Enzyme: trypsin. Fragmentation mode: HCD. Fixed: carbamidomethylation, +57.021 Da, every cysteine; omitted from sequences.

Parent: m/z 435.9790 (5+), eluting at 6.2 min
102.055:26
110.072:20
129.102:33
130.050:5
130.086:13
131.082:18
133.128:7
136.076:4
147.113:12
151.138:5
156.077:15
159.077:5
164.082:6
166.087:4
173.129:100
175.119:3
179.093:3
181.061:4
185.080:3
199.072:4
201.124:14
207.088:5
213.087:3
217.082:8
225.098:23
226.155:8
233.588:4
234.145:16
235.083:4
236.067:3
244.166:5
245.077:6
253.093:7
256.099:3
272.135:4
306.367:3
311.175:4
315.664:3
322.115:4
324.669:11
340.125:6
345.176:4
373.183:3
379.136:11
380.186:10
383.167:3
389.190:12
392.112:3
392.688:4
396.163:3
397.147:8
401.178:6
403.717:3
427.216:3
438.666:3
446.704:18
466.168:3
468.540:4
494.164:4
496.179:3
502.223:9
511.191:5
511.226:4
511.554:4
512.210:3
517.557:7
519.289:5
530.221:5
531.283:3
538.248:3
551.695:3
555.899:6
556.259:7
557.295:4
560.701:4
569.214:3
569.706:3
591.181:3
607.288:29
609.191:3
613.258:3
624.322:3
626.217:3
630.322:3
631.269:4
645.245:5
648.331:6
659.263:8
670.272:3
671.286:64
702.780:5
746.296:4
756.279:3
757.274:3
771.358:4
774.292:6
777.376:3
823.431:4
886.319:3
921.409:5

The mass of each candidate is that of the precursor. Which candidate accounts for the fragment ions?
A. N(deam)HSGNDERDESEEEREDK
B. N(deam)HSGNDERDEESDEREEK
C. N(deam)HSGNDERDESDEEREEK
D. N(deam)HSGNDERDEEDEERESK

It is D, N(deam)HSGNDERDEEDEERESK.

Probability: 99%
Assignments:
129.102 y1-H2O
102.055 immonium E
225.098 a2
110.072 immonium H
446.704 y7++
234.145 y2
130.086 y1-NH3
147.113 y1
389.190 y6++
324.669 y5++
379.136 b4-H2O
380.186 y6-H2O++
502.223 y8-H2O++
397.147 b4
517.557 y12+++
253.093 b2
555.899 y13+++
648.331 y5
340.125 b3
401.178 int(DER)
530.221 int(ERDE)
519.289 y4
511.191 b5
322.115 b3-H2O
511.226 y8++
345.176 y3-H2O
494.164 b5-NH3
235.083 b2-H2O
315.664 y5-H2O++
609.191 b6-NH3
569.214 b10-H2O++
630.322 y5-H2O
373.183 int(RES)
236.067 b2-NH3
569.706 b10-NH3++
626.217 b6
777.376 y6
383.167 int(DER-H2O)
396.163 int(HSGN)
256.099 b5++